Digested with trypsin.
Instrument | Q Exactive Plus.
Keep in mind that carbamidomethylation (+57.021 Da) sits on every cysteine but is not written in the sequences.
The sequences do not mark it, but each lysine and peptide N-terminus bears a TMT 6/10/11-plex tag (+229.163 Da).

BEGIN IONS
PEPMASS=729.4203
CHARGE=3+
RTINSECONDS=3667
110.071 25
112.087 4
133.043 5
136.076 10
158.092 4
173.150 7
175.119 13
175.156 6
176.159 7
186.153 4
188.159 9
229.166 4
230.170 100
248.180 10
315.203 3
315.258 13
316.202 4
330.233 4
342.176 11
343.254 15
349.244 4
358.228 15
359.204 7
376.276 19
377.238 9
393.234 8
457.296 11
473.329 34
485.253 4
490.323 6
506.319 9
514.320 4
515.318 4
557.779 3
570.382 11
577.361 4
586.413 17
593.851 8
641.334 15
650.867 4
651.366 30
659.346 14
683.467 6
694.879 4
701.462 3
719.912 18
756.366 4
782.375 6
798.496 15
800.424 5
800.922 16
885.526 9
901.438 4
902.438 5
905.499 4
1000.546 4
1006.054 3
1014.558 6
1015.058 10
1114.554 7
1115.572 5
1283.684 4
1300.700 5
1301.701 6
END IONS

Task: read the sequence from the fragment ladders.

Precursor (3+) at m/z 729.4203: neutral mass 2185.239 Da.

The y-ion series, read from the C-terminus, with a start of 19.018 (water plus a proton):
y1 376.276: +357.258 = K(+229.16)
y2 473.329: +97.053 = P
y3 586.413: +113.084 = L/I
y5 798.496: +212.083 = a mass that would fit D + P
y6 885.526: +87.030 = S
y7 1000.546: +115.020 = D
y8 1115.572: +115.026 = D
Taking the last y ion from MH+ leaves 1070.67 = a stretch of undetermined residues

b ions: N-terminus first, starting mass one proton (1.007):
b1 377.238: +376.231 = F with the terminal +229.16
b2 490.323: +113.085 = L/I
b3 577.361: +87.038 = S

The complement of y 1115.572 lies 494.32 from b 577.361: a mass that would fit H + K(+229.16)

Combined: FLS[gap 494.32]DDS[gap 212.083]LPK. These steps give only the mass of each gap. L = Leu or Ile.

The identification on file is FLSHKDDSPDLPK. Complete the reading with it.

HK(+229.16) accounts for the 494.32 gap (calc. 494.317).
PD accounts for the 212.083 gap (calc. 212.080).
Total: 2185.235 Da calculated, 2185.239 Da from the precursor.

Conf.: 99%
Annotation:
y1 376.276
y2 473.329
y3 586.413
y5 798.496
y6 885.526
y7 1000.546
y8 1115.572
y12^2+ 905.499
b1 377.238
b2 490.323
b3 577.361
b6^2+ 593.851
b7^2+ 651.366
b8^2+ 694.879
b10^2+ 800.922
a1 349.244
H immonium 110.071
cleaved tag 230.170